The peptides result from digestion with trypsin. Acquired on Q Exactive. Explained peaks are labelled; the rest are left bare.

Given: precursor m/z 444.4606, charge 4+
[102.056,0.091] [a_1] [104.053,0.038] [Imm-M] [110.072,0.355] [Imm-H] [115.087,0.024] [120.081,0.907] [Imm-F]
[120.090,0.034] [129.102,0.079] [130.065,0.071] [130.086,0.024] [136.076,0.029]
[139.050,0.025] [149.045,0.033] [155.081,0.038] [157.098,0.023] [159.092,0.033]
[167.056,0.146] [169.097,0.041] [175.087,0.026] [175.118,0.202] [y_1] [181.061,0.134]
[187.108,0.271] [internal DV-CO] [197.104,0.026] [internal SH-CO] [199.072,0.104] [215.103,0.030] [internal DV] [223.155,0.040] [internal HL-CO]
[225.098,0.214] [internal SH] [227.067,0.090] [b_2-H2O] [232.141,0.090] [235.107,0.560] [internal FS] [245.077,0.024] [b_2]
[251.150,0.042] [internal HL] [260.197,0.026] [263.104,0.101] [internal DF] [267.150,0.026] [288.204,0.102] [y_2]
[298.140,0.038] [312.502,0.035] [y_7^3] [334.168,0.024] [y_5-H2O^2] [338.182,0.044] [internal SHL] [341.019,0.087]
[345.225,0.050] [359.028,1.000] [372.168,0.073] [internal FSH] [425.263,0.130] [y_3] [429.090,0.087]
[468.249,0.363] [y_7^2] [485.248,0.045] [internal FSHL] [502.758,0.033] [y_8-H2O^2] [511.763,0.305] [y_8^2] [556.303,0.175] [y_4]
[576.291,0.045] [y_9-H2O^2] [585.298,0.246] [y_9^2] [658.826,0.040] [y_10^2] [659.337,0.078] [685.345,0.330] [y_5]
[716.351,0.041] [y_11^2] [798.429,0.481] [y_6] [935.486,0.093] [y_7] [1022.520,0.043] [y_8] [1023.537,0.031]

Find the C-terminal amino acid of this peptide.
Arginine (R)

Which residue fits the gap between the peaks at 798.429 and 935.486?
Difference 137.057, in line with histidine (H) (residue mass 137.059).

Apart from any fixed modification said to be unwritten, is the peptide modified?
Modifications to report: none.

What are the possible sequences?
EDVDFFSHLEMHLR (confident)

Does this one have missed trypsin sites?
Zero missed sites.

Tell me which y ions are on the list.
y1, y2, y3, y4, y5, y6, y7, y8, y9, y10 and y11.